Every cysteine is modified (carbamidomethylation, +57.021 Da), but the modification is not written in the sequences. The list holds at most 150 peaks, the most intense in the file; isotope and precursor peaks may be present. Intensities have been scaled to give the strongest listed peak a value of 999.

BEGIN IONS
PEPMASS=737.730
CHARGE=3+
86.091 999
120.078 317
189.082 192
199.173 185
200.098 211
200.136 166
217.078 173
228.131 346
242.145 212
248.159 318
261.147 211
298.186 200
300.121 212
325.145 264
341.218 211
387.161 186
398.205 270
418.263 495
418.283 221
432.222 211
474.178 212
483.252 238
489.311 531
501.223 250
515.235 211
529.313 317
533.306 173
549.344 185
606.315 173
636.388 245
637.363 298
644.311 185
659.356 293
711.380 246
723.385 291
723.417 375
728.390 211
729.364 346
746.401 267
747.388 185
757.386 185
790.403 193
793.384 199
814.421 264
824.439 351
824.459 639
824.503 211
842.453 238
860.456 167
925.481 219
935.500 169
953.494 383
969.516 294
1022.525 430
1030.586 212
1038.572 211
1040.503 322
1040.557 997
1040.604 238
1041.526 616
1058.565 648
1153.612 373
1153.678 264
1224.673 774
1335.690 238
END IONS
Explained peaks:
ion	m/z
y2	248.16
y4	418.26
y5	489.31
y7	723.42
y8	824.46
y9	953.49
y11	1153.61
y12	1224.67
b2	228.13
b3	341.22
b6	659.36
b10	1058.57
y9-H2O	935.50
y10-H2O	1022.53
y13-NH3	1335.69
b7-NH3	729.36
b8-NH3	842.45
b9-H2O	969.52
b10-H2O	1040.56
b10-NH3	1041.53
a2	200.14
internal-NLGF	432.22
F immonium	120.08
Best hit: INLGFNSIQALSETSFAGLTK, 99%
Intensity explained: 48%
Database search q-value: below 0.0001
From protein: Matrix-remodeling-associated protein 5 (MXRA5, Q9NR99)
Species: Homo sapiens
Stretches of unproven order: I1-N2, G4-N6, S7-Q9, L11-S12, S15-F16, G18-L19, T20-K21

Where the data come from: Species of origin: Homo sapiens. Sample details: strain: TIG-120; material: dermal fibroblast cells. Enzymatic digestion was performed using trypsin. Measured on TripleTOF 5600.